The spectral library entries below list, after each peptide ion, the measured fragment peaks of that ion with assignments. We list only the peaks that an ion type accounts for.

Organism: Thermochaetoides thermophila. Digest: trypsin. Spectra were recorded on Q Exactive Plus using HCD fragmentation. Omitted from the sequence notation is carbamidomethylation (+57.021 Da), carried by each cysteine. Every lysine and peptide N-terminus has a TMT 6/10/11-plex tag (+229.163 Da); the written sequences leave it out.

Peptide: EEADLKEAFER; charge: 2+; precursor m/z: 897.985
175.119 Th, 432 = y1
230.170 Th, 676 = whole tag
359.211 Th, 143 = b1
488.255 Th, 198 = b2
522.266 Th, 287 = y4
561.328 Th, 355 = y7^2+
654.359 Th, 97 = y9^2+
674.319 Th, 537 = b4
718.880 Th, 127 = y10^2+
810.924 Th, 133 = b10^2+
888.980 Th, 331 = prec-18^2+
889.473 Th, 1000 = prec-17^2+
1121.651 Th, 503 = y7
1273.698 Th, 169 = b7
1307.708 Th, 117 = y9
1436.754 Th, 107 = y10
1620.839 Th, 170 = b10
Confidence in the match: 0.99

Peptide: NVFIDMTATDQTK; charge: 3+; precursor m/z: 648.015
104.053 Th, 133 = imm M
120.081 Th, 115 = imm F
173.092 Th, 64 = internal TA
229.118 Th, 68 = internal ID
230.170 Th, 146 = whole tag
344.212 Th, 59 = b1
376.275 Th, 379 = y1
443.281 Th, 233 = b2
477.322 Th, 478 = y2
588.354 Th, 158 = y3-17
590.349 Th, 491 = b3
605.381 Th, 312 = y3
703.435 Th, 371 = b4
720.407 Th, 292 = y4
803.445 Th, 60 = y5-18
818.460 Th, 1000 = b5
821.456 Th, 309 = y5
874.483 Th, 74 = y6-18
892.493 Th, 131 = y6
949.500 Th, 261 = b6
1032.538 Th, 106 = b7-18
1050.548 Th, 132 = b7
1121.587 Th, 57 = b8
Confidence in the match: 0.99

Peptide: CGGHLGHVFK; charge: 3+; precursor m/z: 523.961
110.071 Th, 764 = imm H
230.170 Th, 752 = whole tag
321.154 Th, 306 = b4^2+
376.275 Th, 511 = y1
380.238 Th, 230 = y4^2+
406.207 Th, 222 = b6^2+
408.750 Th, 148 = y5^2+
474.736 Th, 424 = b7^2+
504.243 Th, 190 = b3
613.306 Th, 211 = a4
622.411 Th, 1000 = y3
641.301 Th, 684 = b4
726.392 Th, 144 = a5
754.386 Th, 496 = b5
759.469 Th, 187 = y4
811.407 Th, 738 = b6
816.491 Th, 304 = y5
Confidence in the match: 0.99

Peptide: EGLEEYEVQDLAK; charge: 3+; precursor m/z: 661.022
102.055 Th, 92 = imm E
136.075 Th, 465 = imm Y
230.170 Th, 225 = whole tag
244.092 Th, 140 = internal QD
293.112 Th, 104 = internal EY
343.160 Th, 103 = internal VQD
376.274 Th, 603 = y1
393.238 Th, 92 = y5-18^2+
447.312 Th, 847 = y2
501.325 Th, 141 = a3
529.316 Th, 140 = b3
560.396 Th, 340 = y3
658.360 Th, 302 = b4
675.422 Th, 582 = y4
787.401 Th, 898 = b5
803.481 Th, 339 = y5
902.556 Th, 66 = y6
922.471 Th, 80 = a6
950.465 Th, 470 = b6
1051.511 Th, 131 = a7
1079.507 Th, 1000 = b7
1178.571 Th, 236 = b8
Confidence in the match: 0.99

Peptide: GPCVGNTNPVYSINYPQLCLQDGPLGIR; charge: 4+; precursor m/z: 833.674
136.075 Th, 428 = imm Y
169.133 Th, 218 = internal PV-28
175.119 Th, 246 = y1
197.128 Th, 179 = internal PV
226.118 Th, 400 = internal PQ
230.170 Th, 286 = whole tag
339.202 Th, 148 = internal PQL
345.223 Th, 184 = y3
544.274 Th, 323 = b3
555.360 Th, 148 = y5
612.382 Th, 972 = y6
643.343 Th, 420 = b4
700.363 Th, 355 = b5
727.409 Th, 437 = y7
733.891 Th, 177 = y13^2+
734.399 Th, 189 = y13^2+ iso1
814.406 Th, 345 = b6
855.469 Th, 488 = y8
915.452 Th, 258 = b7
968.553 Th, 374 = y9
1029.497 Th, 1000 = b8
1128.582 Th, 505 = y10
1241.664 Th, 255 = y11
1466.775 Th, 283 = y13
Confidence in the match: 0.99